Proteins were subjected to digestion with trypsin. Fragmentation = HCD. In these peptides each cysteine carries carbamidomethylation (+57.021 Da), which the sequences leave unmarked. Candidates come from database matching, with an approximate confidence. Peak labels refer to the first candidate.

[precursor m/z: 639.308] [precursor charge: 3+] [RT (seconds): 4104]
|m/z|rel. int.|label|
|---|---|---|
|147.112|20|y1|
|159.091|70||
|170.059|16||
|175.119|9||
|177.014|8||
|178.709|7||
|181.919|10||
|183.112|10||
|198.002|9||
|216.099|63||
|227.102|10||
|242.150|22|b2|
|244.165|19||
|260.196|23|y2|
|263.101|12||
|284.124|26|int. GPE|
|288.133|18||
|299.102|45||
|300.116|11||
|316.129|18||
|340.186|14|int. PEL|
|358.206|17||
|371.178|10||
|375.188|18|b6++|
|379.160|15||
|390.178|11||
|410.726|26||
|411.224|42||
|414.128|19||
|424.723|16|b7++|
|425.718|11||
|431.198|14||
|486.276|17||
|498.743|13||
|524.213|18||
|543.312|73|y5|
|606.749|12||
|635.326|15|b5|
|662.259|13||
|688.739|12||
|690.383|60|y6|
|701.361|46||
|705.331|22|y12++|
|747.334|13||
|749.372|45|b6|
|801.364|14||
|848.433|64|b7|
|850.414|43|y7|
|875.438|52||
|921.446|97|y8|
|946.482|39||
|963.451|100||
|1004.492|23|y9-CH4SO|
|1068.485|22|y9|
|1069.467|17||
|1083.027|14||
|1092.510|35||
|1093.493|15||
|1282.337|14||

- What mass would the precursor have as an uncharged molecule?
  1914.902 Da, found by subtracting 1.00728 from the m/z and multiplying the difference by 3.

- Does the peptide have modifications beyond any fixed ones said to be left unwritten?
  Yes. To report: oxidation on M8.

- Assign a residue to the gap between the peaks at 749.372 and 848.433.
  The distance between the peaks is 99.061, which fits the residue mass of valine (V), 99.068.

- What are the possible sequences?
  {"IQQHQNVM(ox)ACFGPELK": 0.99}